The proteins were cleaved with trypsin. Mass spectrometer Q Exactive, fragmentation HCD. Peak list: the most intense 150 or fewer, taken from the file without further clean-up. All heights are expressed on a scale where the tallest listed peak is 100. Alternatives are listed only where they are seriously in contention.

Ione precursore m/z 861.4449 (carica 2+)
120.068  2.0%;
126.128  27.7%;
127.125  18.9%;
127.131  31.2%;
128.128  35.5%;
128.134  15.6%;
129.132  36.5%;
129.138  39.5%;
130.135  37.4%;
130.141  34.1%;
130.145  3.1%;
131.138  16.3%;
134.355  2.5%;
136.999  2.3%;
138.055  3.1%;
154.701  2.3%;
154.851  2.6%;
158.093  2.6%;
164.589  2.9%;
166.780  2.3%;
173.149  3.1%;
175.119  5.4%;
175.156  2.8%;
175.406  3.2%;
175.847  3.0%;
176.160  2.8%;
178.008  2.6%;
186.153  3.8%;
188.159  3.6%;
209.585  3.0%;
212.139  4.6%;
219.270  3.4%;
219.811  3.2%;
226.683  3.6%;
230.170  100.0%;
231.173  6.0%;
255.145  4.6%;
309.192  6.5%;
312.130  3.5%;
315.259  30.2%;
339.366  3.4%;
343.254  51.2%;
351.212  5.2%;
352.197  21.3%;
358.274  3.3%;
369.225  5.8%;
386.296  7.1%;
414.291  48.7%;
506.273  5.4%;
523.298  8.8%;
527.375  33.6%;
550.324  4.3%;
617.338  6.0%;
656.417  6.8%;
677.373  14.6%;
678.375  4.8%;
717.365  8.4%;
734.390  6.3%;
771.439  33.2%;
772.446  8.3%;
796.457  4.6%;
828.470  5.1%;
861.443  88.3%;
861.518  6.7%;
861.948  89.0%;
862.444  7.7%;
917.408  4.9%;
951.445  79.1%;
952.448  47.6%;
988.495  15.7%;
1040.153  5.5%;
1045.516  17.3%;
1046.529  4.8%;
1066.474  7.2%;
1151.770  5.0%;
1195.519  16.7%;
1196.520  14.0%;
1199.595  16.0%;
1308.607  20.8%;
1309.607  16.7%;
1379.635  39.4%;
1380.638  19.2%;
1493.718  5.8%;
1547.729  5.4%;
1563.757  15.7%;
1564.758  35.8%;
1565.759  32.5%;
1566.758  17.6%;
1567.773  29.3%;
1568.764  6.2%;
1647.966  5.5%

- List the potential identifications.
  [TMT6plex]-LALEDGC[Carbamidomethyl]GPGPGPPR
Est. probability: 99%

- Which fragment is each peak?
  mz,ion
175.119,y1+
369.225,y3+
523.298,y5+
677.373,y7+
734.390,y8+
951.445,y10+
1066.474,y11+
1195.519,y12+
1308.607,y13+
1379.635,y14+
343.254,b1+
414.291,b2+
527.375,b3+
656.417,b4+
771.439,b5+
828.470,b6+
988.495,b7+
1045.516,b8+
1199.595,b10+
158.093,y1-NH3+
255.145,y2-NH3+
351.212,y3-H2O+
352.197,y3-NH3+
506.273,y5-NH3+
717.365,y8-NH3+
315.259,a1+
386.296,a2+
861.443,p++
230.170,whole tag
126.128,reporter
127.125,reporter
127.131,reporter
128.128,reporter
128.134,reporter
129.132,reporter
129.138,reporter
130.135,reporter
130.141,reporter
130.145,reporter
131.138,reporter
231.173,whole tag M+1
678.375,y7+ M+1
772.446,b5+ M+1
861.948,p++ M+1
862.444,p++ M+2
952.448,y10+ M+1
1046.529,b8+ M+1
1196.520,y12+ M+1
1309.607,y13+ M+1
1380.638,y14+ M+1

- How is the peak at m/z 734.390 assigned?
  The peak at m/z 734.390 is y8+: the last 8 residues (GPGPGPPR), charge 1+.

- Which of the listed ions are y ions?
  y1, y3, y5, y7, y8, y10, y11, y12, y13 and y14.

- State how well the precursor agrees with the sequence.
  That is an error of -1.0 ppm, since the calculated m/z is 861.4457.